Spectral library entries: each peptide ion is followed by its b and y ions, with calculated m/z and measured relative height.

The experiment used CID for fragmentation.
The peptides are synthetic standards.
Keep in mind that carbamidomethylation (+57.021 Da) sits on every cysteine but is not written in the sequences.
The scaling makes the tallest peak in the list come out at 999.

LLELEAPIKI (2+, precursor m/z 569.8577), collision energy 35
227.175	340	b2
260.197	200	y2
356.218	220	b3
373.281	20	y3
456.774	50	y8^2
469.302	150	b4
470.334	490	y4
504.310	300	b9^2
513.316	160	y9^2
541.371	450	y5
598.345	180	b5
669.382	350	b6
670.413	410	y6
766.435	40	b7
783.497	350	y7
879.519	509	b8
912.540	999	y8
1007.614	180	b9
1025.624	80	y9

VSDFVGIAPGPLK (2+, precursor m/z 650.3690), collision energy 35
302.135	60	b3
357.250	20	y3
414.271	20	y4
426.271	10	y9^2
449.203	200	b4
499.805	40	y10^2
511.324	699	y5
548.271	410	b5
557.319	50	y11^2
582.361	689	y6
600.835	50	y12^2
605.293	130	b6
695.445	120	y7
718.377	350	b7
752.466	999	y8
789.414	480	b8
851.535	230	y9
886.467	20	b9
943.488	10	b10
998.603	50	y10
1040.541	40	b11
1113.630	60	y11
1153.625	50	b12

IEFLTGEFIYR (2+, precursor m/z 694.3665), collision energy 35
243.134	220	b2
338.182	210	y2
390.202	320	b3
451.266	130	y3
503.286	180	b4
573.303	290	y9^2
598.335	250	y4
604.334	190	b5
637.824	30	y10^2
661.356	70	b6
727.377	150	y5
784.399	959	y6
790.398	120	b7
885.446	999	y7
937.467	100	b8
998.531	320	y8
1050.551	190	b9
1145.599	709	y9
1213.614	70	b10
1274.642	20	y10

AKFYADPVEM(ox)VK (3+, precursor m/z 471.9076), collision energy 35
197.112	30	y3^2
200.139	30	b2
261.633	30	y4^2
311.167	10	y5^2
348.671	170	b6^2
359.694	999	y6^2
393.217	20	y3
397.198	90	b7^2
417.207	100	y7^2
446.732	190	b8^2
452.726	60	y8^2
510.271	30	b4
511.253	20	b9^2
522.259	330	y4
581.308	50	b5
607.792	220	y10^2
621.328	70	y5
634.305	30	b11^2
696.335	340	b6
718.380	160	y6
793.388	50	b7

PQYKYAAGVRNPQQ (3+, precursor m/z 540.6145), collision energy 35
226.119	40	b2
372.188	30	y3
376.192	20	b6^2
389.182	20	b3
411.711	50	b7^2
440.222	20	b8^2
486.231	40	y4
489.756	30	b9^2
517.277	10	b4
567.806	70	b10^2
616.331	30	y11^2
624.828	130	b11^2
642.332	60	y5
673.354	30	b12^2
680.340	20	b5
697.862	120	y12^2
737.383	999	b13^2
741.400	20	y6
751.377	10	b6
761.892	30	y13^2
798.422	40	y7
822.414	20	b7
869.459	10	y8

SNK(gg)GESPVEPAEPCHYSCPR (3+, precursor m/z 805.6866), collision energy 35
272.172	10	y2
315.646	30	b5^2
410.182	40	y6^2
432.202	20	y3
444.220	170	b3
490.197	20	y7^2
501.242	30	b4
519.234	60	y4
521.744	10	b9^2
538.724	360	y8^2
570.270	10	b10^2
603.245	30	y9^2
630.284	110	b5
638.763	20	y10^2
670.310	30	b12^2
682.298	90	y5
687.290	999	y11^2
717.316	110	b6
751.811	160	y12^2
819.357	60	y6
849.872	799	y14^2
867.381	20	b15^2
893.388	460	y15^2
913.437	40	b8
948.913	100	b16^2
957.909	90	y16^2
979.387	20	y7
986.420	659	y17^2
1042.480	190	b9
1072.444	20	b18^2
1076.440	240	y8
1107.489	70	y18^2
1139.533	10	b10
1205.483	30	y9
1210.570	10	b11
1276.520	10	y10
1339.612	70	b12
1373.573	80	y11

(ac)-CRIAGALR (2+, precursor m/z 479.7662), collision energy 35
175.119	649	y1
272.139	20	b4^2
288.203	80	y2
300.650	20	b5^2
336.168	10	b6^2
359.150	400	b2
378.746	220	y7^2
392.710	10	b7^2
416.262	490	y4
472.234	90	b3
487.299	749	y5
543.271	150	b4
600.383	999	y6
671.329	699	b6
756.484	430	y7
784.413	959	b7

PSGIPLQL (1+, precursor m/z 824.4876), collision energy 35
242.114	60	b3
260.160	40	y2
355.198	60	b4
373.245	10	y3
452.250	170	b5
470.297	230	y4
565.334	310	b6
640.403	10	y6
693.393	999	b7

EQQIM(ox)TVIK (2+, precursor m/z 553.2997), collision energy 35
258.108	40	b2
260.197	150	y2
359.265	60	y3
386.167	10	b3
424.749	290	y7^2
460.313	420	y4
488.778	10	y8^2
499.251	10	b4
607.348	999	y5
646.286	10	b5
720.432	370	y6
846.403	10	b7
848.491	240	y7
959.487	30	b8

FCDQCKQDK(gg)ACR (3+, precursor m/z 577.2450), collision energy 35
308.106	160	b2
324.666	40	y4^2
335.150	30	y2
382.179	20	y5^2
406.187	120	y3
423.133	60	b3
446.209	20	y6^2
484.192	20	b7^2
510.256	110	y7^2
541.705	90	b8^2
551.192	50	b4
590.271	140	y8^2
648.325	110	y4
654.301	180	y9^2
662.774	80	b9^2
698.293	20	b10^2
711.223	20	b5
711.814	999	y10^2
763.352	80	y5
778.308	30	b11^2
791.830	270	y11^2
839.317	20	b6
891.410	40	y6
1082.403	10	b8

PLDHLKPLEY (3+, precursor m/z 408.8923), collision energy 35
182.081	230	y1
211.144	30	b2
232.119	20	b4^2
288.661	20	b5^2
326.171	10	b3
352.708	20	b6^2
381.723	20	y6^2
450.253	20	y7^2
457.777	60	b8^2
463.230	50	b4
507.766	50	y8^2
521.261	20	y4
522.298	999	b9^2
564.308	20	y9^2
576.314	60	b5
649.356	20	y5
704.409	20	b6

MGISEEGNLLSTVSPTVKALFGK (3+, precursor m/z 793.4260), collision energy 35
302.153	40	b3
389.185	10	b4
480.797	20	y9^2
518.228	20	b5
524.313	50	y10^2
573.848	10	y11^2
624.372	20	y12^2
647.271	20	b6
663.419	10	y6
667.888	60	y13^2
704.292	20	b7
724.430	90	y14^2
762.487	10	y7
780.972	60	y15^2
837.993	50	y16^2
866.504	310	y17^2
922.477	30	b18^2
931.419	360	b9
960.588	50	y9
995.546	290	y19^2
1039.062	999	y20^2
1044.503	10	b10
1047.620	70	y10
1095.604	80	y21^2
1124.115	230	y22^2
1146.688	10	y11
1334.768	20	y13

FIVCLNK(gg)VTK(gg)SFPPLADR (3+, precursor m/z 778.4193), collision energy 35
261.160	50	b2
334.690	60	y6^2
360.228	30	b3
361.183	10	y3
474.267	10	y4
495.265	10	b7^2
520.259	20	b4
571.320	60	y5
572.809	40	y9^2
623.333	70	y10^2
633.343	40	b5
668.373	679	y6
672.867	50	y11^2
716.392	70	b10^2
747.386	60	b6
759.909	999	b11^2
793.936	40	y12^2
815.441	130	y7
833.443	390	b12^2
850.958	50	y13^2
881.969	10	b13^2
902.473	120	y8
907.500	70	y14^2
930.495	10	b14^2
987.037	80	b15^2
989.524	40	b7
1022.556	10	b16^2
1037.049	270	y16^2
1080.070	30	b17^2
1088.592	70	b8
1093.591	10	y17^2
1189.640	40	b9
1245.659	10	y10
1665.878	20	b12